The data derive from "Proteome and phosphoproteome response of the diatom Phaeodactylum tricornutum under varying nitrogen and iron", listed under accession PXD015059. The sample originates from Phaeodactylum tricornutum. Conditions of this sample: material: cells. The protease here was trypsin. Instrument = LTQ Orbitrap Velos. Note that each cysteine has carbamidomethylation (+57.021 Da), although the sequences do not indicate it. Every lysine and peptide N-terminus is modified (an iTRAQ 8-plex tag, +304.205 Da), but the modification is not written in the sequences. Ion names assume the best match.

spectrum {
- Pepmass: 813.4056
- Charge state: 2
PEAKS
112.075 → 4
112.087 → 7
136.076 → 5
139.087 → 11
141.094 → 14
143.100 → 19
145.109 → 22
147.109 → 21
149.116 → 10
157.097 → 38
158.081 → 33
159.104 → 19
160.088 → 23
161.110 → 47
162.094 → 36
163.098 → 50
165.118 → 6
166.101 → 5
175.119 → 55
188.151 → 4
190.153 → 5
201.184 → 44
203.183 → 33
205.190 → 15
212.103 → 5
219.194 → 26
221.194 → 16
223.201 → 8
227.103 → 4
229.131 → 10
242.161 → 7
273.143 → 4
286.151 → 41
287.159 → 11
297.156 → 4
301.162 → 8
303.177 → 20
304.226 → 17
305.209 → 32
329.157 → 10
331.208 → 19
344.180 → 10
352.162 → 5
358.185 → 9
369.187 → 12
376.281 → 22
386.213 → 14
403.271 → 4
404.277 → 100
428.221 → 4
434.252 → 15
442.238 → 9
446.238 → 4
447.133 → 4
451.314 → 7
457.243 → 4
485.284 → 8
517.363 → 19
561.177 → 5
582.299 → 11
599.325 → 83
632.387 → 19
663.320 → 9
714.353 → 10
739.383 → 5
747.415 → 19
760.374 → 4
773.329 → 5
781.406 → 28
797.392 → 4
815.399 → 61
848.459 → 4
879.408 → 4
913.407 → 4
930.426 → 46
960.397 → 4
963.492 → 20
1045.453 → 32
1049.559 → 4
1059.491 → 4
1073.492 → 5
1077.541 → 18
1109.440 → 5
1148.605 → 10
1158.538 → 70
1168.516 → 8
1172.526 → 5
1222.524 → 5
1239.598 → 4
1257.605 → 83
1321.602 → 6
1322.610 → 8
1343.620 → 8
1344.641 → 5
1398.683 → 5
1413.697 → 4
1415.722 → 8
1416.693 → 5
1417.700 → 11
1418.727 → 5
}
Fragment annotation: 175.119 is y1 +R | 303.177 is y2 +Q | 663.320 is y5 +NVM(+15.99) | 879.408 is y7 +TD | 1109.440 is y9 +DD | 1222.524 is y10 +L | 404.277 is b1 +V | 517.363 is b2 +L | 632.387 is b3 +D | 747.415 is b4 +D | 848.459 is b5 +T | 963.492 is b6 +D | 1077.541 is b7 +N | 286.151 is y2-NH3 | 386.213 is y3-CH4SO | 485.284 is y4-CH4SO | 599.325 is y5-CH4SO | 714.353 is y6-CH4SO | 815.399 is y7-CH4SO | 930.426 is y8-CH4SO | 1045.453 is y9-CH4SO | 1158.538 is y10-CH4SO | 376.281 is a1 | 781.406 is prec-CH4SO²⁺ | 447.133 is int(DDTD) | 112.087 is imm R-NH3 | 305.209 is cleaved tag
Proposed sequence: VLDDTDNVM(+15.99)QR (confidence 0.99)
Molecular formula: C59[13C]7H112N19[15N]O25S; Backbone bonds with an ion: 9 of 10; Protein match: Glycoside hydrolase family 5 domain-containing protein (PHATRDRAFT_1372, B7GA46); Neutral mass: 1624.797 Da; Stretches of unproven order: V8-M9